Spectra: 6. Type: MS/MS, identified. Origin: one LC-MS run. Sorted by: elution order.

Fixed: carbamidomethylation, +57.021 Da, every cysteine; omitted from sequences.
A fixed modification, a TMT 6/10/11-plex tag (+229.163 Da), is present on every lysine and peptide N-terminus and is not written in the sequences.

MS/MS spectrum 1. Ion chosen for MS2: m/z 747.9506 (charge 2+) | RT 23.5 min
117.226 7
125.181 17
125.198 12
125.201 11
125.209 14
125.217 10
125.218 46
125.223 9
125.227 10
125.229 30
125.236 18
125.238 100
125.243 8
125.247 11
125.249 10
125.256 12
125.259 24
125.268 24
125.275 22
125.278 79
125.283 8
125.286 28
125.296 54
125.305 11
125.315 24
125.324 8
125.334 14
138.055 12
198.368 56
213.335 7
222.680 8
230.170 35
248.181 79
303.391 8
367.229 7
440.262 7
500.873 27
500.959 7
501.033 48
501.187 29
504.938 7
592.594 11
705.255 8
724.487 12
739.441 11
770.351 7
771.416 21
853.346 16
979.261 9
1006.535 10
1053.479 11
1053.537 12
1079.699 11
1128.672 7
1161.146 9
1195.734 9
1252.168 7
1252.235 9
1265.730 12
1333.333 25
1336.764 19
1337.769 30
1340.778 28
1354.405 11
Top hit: HKPFSPAPR, very likely, 90%
Peak assignments: 230.170 = whole tag; 367.229 = b1; 440.262 = y4; 724.487 = b2; 739.441 = prec-17^2+; 771.416 = y7; 1128.672 = y8

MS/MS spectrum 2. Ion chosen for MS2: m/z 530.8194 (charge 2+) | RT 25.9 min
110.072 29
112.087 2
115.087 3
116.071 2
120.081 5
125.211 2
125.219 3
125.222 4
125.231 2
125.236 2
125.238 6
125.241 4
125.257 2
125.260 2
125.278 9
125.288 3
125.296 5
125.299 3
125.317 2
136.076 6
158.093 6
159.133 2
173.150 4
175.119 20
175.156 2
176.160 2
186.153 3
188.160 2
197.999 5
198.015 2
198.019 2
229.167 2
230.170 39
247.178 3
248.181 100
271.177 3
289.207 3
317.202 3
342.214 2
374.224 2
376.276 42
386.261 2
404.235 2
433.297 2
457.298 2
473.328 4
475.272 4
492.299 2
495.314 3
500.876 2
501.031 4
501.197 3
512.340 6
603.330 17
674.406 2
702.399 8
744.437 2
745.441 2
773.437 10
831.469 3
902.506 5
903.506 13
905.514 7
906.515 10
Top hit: SSAQVALR, near certain, 99%
Peak assignments: 112.087 = immonium R-17; 158.093 = y1-17; 175.119 = y1; 230.170 = whole tag; 271.177 = y2-17; 289.207 = a1; 317.202 = b1; 342.214 = y3-17; 404.235 = b2; 475.272 = b3; 603.330 = b4; 674.406 = a5; 702.399 = b5; 744.437 = y7; 745.441 = a6; 773.437 = b6

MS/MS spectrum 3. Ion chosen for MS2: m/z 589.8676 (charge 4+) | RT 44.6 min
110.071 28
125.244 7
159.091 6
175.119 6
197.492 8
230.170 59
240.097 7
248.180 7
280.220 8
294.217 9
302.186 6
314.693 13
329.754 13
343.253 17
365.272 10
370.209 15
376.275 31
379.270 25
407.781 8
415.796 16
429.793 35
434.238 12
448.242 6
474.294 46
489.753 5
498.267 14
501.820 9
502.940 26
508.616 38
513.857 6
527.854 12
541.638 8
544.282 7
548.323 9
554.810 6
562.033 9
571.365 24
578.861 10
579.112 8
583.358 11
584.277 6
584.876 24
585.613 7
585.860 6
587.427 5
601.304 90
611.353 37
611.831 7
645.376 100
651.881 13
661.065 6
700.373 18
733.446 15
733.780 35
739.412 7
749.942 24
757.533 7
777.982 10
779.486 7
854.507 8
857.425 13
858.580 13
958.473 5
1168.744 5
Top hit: KVATPVNWKPGDK, near certain, 99%
Peak assignments: 159.091 = immonium W; 230.170 = whole tag; 294.217 = b1^2+; 376.275 = y1; 379.270 = b3^2+; 429.793 = b4^2+; 501.820 = y5^2+; 527.854 = b6^2+; 548.323 = y3; 571.365 = b9^3+; 584.876 = b7^2+; 585.613 = prec-17^4+; 585.860 = y6-18^2+; 587.427 = b1; 645.376 = y4; 651.881 = y7^2+; 661.065 = b12^3+; 749.942 = y9^2+; 757.533 = b3; 854.507 = internal PVNWK; 858.580 = b4; 1168.744 = b7

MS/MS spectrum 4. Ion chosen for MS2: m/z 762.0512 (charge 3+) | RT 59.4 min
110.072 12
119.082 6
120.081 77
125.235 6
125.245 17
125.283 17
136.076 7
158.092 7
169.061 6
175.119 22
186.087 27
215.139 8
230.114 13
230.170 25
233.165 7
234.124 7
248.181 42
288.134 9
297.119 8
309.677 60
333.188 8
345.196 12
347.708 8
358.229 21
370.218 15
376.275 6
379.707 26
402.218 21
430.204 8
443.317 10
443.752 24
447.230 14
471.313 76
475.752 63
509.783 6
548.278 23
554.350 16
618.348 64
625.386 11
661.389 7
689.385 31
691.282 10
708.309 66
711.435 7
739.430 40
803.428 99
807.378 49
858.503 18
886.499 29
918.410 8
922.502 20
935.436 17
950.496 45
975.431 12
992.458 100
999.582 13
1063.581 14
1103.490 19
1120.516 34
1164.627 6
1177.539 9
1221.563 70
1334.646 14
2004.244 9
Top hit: GALM[+15.9949]ANFLTQGQVCTNGTR, near certain, 99%
Peak assignments: 120.081 = immonium F; 158.092 = y1-17; 175.119 = y1; 186.087 = internal AN; 215.139 = internal LT; 230.114 = internal TQ; 230.170 = whole tag; 333.188 = y3; 358.229 = b2; 430.204 = y4-17; 443.317 = a3; 447.230 = y4; 471.313 = b3; 548.278 = y5; 554.350 = b4-64; 618.348 = b4; 625.386 = b5-64; 661.389 = a5; 689.385 = b5; 691.282 = y6-17; 708.309 = y6; 739.430 = b6-64; 803.428 = b6; 807.378 = y7; 886.499 = b7-64; 918.410 = y8-17; 922.502 = a7; 935.436 = y8; 950.496 = b7; 975.431 = y9-17; 992.458 = y9; 999.582 = b8-64; 1063.581 = b8; 1103.490 = y10-17; 1120.516 = y10; 1164.627 = b9; 1221.563 = y11; 1334.646 = y12

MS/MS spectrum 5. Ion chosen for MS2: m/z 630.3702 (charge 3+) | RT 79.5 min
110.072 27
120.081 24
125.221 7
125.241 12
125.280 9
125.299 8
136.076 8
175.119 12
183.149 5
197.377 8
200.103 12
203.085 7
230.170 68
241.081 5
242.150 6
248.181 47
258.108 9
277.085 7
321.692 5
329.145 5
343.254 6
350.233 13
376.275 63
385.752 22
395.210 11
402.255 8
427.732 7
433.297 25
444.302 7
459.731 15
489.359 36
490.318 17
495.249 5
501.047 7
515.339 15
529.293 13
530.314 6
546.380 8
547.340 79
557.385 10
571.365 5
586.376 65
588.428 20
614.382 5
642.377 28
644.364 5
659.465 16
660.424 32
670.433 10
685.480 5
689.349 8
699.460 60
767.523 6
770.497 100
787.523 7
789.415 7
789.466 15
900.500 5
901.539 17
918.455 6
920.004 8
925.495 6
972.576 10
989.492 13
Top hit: QGNLM[+15.9949]EALQAVLK, near certain, 99%
Peak assignments: 230.170 = whole tag; 376.275 = y1; 385.752 = y5-17^2+; 489.359 = y2; 529.293 = b3; 588.428 = y3; 614.382 = a4; 642.377 = b4; 659.465 = y4; 770.497 = y5-17; 787.523 = y5; 789.415 = b5; 918.455 = b6; 925.495 = b7-64; 989.492 = b7

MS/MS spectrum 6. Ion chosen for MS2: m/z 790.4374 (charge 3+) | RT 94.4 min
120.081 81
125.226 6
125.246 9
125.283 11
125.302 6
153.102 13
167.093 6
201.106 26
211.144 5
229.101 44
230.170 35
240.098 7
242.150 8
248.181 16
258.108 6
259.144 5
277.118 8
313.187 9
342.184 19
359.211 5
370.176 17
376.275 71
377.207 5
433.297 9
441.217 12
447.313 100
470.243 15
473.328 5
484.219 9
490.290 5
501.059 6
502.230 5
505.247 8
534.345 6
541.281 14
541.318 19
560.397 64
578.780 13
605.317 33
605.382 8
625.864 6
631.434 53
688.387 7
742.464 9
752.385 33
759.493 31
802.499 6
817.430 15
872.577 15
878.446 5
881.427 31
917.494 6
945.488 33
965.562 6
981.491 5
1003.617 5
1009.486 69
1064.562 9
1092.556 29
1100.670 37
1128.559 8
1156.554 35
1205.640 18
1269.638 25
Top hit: M[+15.9949]LDFEQFLPMLQAIAK, near certain, 99%
Peak assignments: 120.081 = immonium F; 201.106 = internal PM-28; 211.144 = internal LP; 229.101 = internal PM; 230.170 = whole tag; 240.098 = internal EQ-18; 242.150 = internal LQ; 258.108 = internal EQ; 277.118 = internal FE; 313.187 = internal LQA; 342.184 = internal LPM; 376.275 = y1; 377.207 = b1; 447.313 = y2; 470.243 = internal PMLQ; 490.290 = b2; 541.281 = internal PMLQA; 541.318 = b3-64; 560.397 = y3; 605.317 = b3; 631.434 = y4; 688.387 = b4-64; 742.464 = y5-17; 752.385 = b4; 759.493 = y5; 817.430 = b5-64; 872.577 = y6; 881.427 = b5; 945.488 = b6-64; 981.491 = a6; 1003.617 = y7; 1009.486 = b6; 1092.556 = b7-64; 1100.670 = y8; 1128.559 = a7; 1156.554 = b7; 1205.640 = b8-64; 1269.638 = b8

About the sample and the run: In terms of species, the sample is from Gadus morhua. Juvenile male Atlantic cod were injected with the Ppar agonists WY-14,643 or GW501516 at low and high dose, or with solvent control. Liver proteomics with TMT 10-plex labelling was used to study effects on lipid metabolism. Enzyme used for proteolysis: trypsin. The instrument was Q Exactive, and the fragmentation method was HCD.